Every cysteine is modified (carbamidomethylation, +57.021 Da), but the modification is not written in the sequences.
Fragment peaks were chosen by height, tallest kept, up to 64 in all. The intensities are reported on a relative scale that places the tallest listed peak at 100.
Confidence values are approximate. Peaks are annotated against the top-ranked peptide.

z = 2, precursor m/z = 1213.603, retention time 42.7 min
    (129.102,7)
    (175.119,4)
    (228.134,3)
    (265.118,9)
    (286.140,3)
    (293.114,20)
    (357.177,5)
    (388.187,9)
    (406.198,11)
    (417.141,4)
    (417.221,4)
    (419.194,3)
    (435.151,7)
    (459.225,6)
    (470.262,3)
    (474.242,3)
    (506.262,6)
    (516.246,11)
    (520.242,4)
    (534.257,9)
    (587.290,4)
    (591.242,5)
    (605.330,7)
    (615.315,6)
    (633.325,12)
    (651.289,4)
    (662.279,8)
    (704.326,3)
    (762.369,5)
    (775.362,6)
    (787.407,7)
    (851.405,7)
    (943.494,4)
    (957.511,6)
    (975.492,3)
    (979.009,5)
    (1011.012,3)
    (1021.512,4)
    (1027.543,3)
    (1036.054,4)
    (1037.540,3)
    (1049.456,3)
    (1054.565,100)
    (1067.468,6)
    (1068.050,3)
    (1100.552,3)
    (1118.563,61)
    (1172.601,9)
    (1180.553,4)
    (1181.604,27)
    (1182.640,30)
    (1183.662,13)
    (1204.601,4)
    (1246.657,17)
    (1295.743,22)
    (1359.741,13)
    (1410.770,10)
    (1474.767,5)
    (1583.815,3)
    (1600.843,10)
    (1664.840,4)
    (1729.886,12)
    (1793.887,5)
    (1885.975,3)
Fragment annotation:
175.12	y(1)
228.13	int(AGV)
265.12	a(2)
286.14	int(GVE)
293.11	b(2)
357.18	int(AGVE)
388.19	b(3)-H2O
406.20	b(3)
417.14	int(EW(kyn)D-H2O)
417.22	y(4)
419.19	int(VEW(kyn))
435.15	int(EW(kyn)D)
459.23	b(4)-H2O
506.26	a(5)
516.25	b(5)-H2O
534.26	b(5)
587.29	y(6)-CH4SO
605.33	a(6)
615.32	b(6)-H2O
633.33	b(6)
651.29	y(6)
762.37	b(7)
787.41	y(8)-CH4SO
851.41	y(8)
943.49	y(18)-CH4SO²⁺
957.51	y(10)-CH4SO
975.49	y(18)²⁺
979.01	y(19)-CH4SO²⁺
1011.01	y(19)²⁺
1021.51	y(10)
1049.46	b(9)-H2O
1054.57	y(11)-CH4SO
1067.47	b(9)
1100.55	y(11)-H2O
1118.56	y(11)
1180.55	b(10)
1181.60	p-CH4SO²⁺
1204.60	p-H2O²⁺
1246.66	y(12)
1295.74	y(13)-CH4SO
1359.74	y(13)
1410.77	y(14)-CH4SO
1474.77	y(14)
1600.84	y(15)-CH4SO
1664.84	y(15)
1729.89	y(16)-CH4SO
1793.89	y(16)
1885.98	y(18)-CH4SO
Matches:
* EYLAGVEW(kyn)DIKPGITVSM(ox)GGQR - very likely, 90%
PTMs: oxidation to kynurenine on W8 and oxidation on M18; Chemical formula: C106H168N28O35S; Theoretical neutral mass: 2425.1948 Da; Matched intensity: 82%; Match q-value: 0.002; Measured neutral mass: 2425.191 Da; Residues the ladder does not order: E1-Y2, G13-I14, T15-V16, S17-M18, G19-Q21

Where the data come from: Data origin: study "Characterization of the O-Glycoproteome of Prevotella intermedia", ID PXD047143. Taxon: Prevotella intermedia ATCC 25611 = DSM 20706. Enzyme: trypsin. Acquisition instrument: Orbitrap Fusion Lumos.